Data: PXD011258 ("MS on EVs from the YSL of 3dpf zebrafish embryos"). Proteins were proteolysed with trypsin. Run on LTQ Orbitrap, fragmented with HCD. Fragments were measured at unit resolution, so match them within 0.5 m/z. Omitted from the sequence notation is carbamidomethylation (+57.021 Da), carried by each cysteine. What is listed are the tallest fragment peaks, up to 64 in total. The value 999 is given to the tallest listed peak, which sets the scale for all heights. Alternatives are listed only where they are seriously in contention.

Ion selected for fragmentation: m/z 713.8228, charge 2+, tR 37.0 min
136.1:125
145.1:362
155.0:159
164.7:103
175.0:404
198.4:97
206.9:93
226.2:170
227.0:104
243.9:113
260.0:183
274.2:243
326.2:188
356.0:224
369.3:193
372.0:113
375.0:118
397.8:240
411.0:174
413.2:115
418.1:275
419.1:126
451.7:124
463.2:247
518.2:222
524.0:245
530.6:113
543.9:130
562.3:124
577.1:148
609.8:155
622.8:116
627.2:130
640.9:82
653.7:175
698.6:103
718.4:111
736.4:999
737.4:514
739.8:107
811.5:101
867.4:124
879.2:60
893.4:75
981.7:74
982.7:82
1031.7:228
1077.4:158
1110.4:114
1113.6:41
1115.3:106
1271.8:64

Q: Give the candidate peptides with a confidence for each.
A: SGDGENMPVEHVR
Chance of being right: 0.99
Competing matches: none in contention

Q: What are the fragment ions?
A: 145.1 is b2, 175.0 is y1, 260.0 is b3, 274.2 is y2, 418.1 is a5, 718.4 is y6-H2O, 736.4 is y6, 737.4 is y6 M+1, 867.4 is y7, 1110.4 is y9

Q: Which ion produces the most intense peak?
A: The peak at m/z 736.4 is y6: the last 6 residues (PVEHVR), charge 1+.